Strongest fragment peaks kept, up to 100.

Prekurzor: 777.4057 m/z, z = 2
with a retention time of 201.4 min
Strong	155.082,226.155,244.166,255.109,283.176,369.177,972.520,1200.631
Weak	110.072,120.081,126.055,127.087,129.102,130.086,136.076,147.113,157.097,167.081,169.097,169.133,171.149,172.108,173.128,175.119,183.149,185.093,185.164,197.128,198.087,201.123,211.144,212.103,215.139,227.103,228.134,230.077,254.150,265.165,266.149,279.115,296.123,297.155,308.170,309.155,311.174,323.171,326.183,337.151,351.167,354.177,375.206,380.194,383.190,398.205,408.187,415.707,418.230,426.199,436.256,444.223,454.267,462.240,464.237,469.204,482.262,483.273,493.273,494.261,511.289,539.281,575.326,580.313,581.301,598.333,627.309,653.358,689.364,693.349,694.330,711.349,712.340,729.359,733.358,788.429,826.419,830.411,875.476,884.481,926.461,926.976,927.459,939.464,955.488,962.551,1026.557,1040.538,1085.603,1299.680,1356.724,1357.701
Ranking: {"(+43.01)-GPGVDLPSVNLSMPK": "99%"}
Calculated monoisotopic mass: 1552.7919 Da | From protein: Neuroblast differentiation-associated protein AHNAK (AHNAK, Q09666) | Protein positions: 5282-5296 | Organism: Homo sapiens | Observed mass: 1552.797 Da
Explained peaks:
147.11	y1
244.17	y2
375.21	y3
462.24	y4
575.33	y5
689.36	y6
788.43	y7
972.52	y9
1085.60	y10
1200.63	y11
1356.72	y13
198.09	b2
255.11	b3
354.18	b4
469.20	b5
129.10	y1-H2O
130.09	y1-NH3
226.16	y2-H2O
444.22	y4-H2O
955.49	y9-NH3
326.18	a4
254.15	int PGV
369.18	int PGVD
398.21	int PSVN
482.26	int PGVDL
511.29	int PSVNL

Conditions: The sample under study is from Homo sapiens. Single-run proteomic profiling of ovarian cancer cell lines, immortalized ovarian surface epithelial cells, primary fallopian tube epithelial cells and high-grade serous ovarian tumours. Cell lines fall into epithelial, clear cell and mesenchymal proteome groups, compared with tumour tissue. Conditions of this sample: material: cell line; strain: JHOS2. The peptides come from proteins digested with trypsin. Ion dissociation was performed by HCD.